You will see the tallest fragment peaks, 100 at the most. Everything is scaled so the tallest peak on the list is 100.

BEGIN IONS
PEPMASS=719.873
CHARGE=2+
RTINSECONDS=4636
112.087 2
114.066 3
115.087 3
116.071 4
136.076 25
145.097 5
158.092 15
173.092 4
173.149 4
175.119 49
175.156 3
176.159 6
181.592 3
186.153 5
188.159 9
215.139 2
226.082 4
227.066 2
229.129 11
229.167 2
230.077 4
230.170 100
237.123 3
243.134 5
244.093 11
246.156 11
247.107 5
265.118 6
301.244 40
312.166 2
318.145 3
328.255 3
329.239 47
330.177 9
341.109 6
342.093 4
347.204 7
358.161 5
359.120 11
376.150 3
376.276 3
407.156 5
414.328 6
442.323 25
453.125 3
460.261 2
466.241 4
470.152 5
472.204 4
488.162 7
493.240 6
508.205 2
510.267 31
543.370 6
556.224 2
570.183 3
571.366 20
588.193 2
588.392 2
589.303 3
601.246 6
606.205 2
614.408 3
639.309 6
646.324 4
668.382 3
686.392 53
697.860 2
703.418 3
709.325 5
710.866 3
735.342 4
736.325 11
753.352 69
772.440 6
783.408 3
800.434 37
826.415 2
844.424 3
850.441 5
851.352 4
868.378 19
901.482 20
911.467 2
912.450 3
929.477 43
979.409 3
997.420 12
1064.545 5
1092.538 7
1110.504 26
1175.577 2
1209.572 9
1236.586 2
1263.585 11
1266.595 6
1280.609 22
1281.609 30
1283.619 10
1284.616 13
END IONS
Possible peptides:
1) (+229.16)-VIEDNEYTAR	99%
PTMs: a TMT 6/10/11-plex tag on the N-terminus
Molecular formula: C59[13C]4H100N15[15N]O22
Calculated monoisotopic mass: 1437.7303 Da
Cleavages seen: 9 of 9
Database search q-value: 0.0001
Precursor neutral mass: 1437.731 Da
Order not fixed by the main ion series: none
Fragment annotation: 112.087: immonium R-17 | 136.076: immonium Y | 145.097: internal TA-28 | 158.092: y1-17 | 173.092: internal TA | 175.119: y1 | 215.139: internal IE-28 | 226.082: internal NE-18 | 229.129: y2-17 | 230.077: internal DN | 230.170: whole tag | 237.123: internal YT-28 | 243.134: internal IE | 244.093: internal NE | 246.156: y2 | 247.107: internal YT-18 | 265.118: internal YT | 301.244: a1 | 329.239: b1 | 330.177: y3-17 | 341.109: internal EDN-18 | 347.204: y3 | 358.161: internal IED | 359.120: internal EDN | 407.156: internal NEY | 414.328: a2 | 442.323: b2 | 472.204: internal IEDN | 488.162: internal EDNE | 493.240: y4-17 | 508.205: internal NEYT | 510.267: y4 | 543.370: a3 | 571.366: b3 | 639.309: y5 | 668.382: b4-18 | 686.392: b4 | 710.866: prec-18^2 | 735.342: y6-18 | 736.325: y6-17 | 753.352: y6 | 772.440: a5 | 783.408: b5-17 | 800.434: b5 | 851.352: y7-17 | 868.378: y7 | 901.482: a6 | 911.467: b6-18 | 912.450: b6-17 | 929.477: b6 | 979.409: y8-18 | 997.420: y8 | 1064.545: a7 | 1092.538: b7 | 1110.504: y9 | 1175.577: b8-18

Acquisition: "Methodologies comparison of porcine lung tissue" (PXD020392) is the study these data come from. In terms of species, the sample is from Sus scrofa domesticus. Experimental condition: material: lung tissue; tmt mix: control and hydrogen sulfide inhalation lung samples; fraction: fraction 4. The digesting enzyme was trypsin. Run on Orbitrap Fusion Lumos, fragmented with HCD.